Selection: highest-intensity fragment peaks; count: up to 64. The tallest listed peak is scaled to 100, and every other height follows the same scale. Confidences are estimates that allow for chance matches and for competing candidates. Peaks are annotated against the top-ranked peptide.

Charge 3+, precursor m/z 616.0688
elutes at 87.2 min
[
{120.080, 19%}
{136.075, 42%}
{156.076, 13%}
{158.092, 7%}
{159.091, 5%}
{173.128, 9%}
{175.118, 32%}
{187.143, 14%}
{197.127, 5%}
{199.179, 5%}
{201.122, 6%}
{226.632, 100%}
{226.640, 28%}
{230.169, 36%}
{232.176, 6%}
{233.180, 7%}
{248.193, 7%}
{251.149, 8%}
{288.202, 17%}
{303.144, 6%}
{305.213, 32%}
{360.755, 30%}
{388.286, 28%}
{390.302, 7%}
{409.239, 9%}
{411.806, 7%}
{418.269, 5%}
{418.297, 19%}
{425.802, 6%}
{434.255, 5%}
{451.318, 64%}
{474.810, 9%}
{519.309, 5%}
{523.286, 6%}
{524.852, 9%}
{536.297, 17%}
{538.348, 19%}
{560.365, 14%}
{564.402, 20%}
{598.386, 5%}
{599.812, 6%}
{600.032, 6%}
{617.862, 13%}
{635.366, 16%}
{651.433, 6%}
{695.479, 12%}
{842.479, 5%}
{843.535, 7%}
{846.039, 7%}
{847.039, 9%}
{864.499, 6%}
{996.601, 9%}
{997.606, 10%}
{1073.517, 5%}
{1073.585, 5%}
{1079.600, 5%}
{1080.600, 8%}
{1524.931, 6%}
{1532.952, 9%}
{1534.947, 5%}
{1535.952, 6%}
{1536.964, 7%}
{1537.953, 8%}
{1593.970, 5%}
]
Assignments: y1 at 451.318, y2 at 538.348, y3 at 651.433, y6 at 996.601, b1 at 418.297, b2++ at 425.802, b4++ at 524.852, b5++ at 598.386, a1 at 390.302, Imm-F at 120.080, tag ion at 305.213, y6 isotope at 997.606
Best hit: [TMTpro]-LK[TMTpro]PTFISK[TMTpro] (prob. 99%)
Modifications: a TMTpro tag on the N-terminus, a TMTpro tag on K2 and a TMTpro tag on K8
Theoretical neutral mass: 1845.1909 Da
Precursor error: -3.4 ppm
Intensity explained: 24%
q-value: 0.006
Protein: Cardiolipin synthase (CMP-forming) (Crls1, Q80ZM8)
Organism: Mus musculus
Observed mass: 1845.185 Da

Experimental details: Sample organism: Mus musculus. Conditions of this sample: run type: fraction series; material: soleus muscle; fraction: 54. The protease used was trypsin. Measured on Orbitrap Exploris 480 (HCD).